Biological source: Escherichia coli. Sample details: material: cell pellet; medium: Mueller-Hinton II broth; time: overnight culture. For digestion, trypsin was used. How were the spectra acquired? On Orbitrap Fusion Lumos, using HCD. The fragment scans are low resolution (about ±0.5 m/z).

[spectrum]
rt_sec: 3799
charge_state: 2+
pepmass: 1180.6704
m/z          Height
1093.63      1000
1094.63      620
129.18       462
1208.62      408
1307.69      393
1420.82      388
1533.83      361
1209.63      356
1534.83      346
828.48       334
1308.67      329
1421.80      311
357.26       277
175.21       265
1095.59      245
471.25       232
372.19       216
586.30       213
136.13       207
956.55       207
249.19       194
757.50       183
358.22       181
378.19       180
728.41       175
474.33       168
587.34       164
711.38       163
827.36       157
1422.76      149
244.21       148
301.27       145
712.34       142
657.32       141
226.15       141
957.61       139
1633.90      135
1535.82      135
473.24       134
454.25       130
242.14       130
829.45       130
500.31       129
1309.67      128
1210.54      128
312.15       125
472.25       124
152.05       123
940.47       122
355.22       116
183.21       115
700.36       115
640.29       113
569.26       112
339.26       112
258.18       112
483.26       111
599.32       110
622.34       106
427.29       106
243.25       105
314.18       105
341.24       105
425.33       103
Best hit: LDKNDAAVLLVDHQAGLLSLVR
ID confidence: 99%
Modified residues: none | Molecular formula: C104H178N30O32 | Mass error: +1.7 ppm | Bonds covered: 16 of 21 | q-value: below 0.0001 | Protein: Probable hydrolase YcaC (ycaC, P21367) | Organism: Escherichia coli
Peak assignments: y10 at 1093.63 | y10 M+1 at 1094.63 | y11 at 1208.62 | y12 at 1307.69 | y13 at 1420.82 | y14 at 1533.83 | y11 M+1 at 1209.63 | y14 M+1 at 1534.83 | y8 at 828.48 | y12 M+1 at 1308.67 | y13 M+1 at 1421.80 | b3 at 357.26 | y1 at 175.21 | b4 at 471.25 | b5 at 586.30 | y9 at 956.55 | y7 at 757.50 | b7 at 728.41 | y4 at 474.33 | y5 at 587.34 | b7-NH3 or y13^2 at 711.38 | b8 at 827.36 | b6 at 657.32 | y9 M+1 at 957.61 | b4-NH3 at 454.25 | y8 M+1 at 829.45 | b9 at 940.47 | y6 or a7 at 700.36 | b6-NH3 at 640.29 | b5-NH3 at 569.26 | b3-H2O at 339.26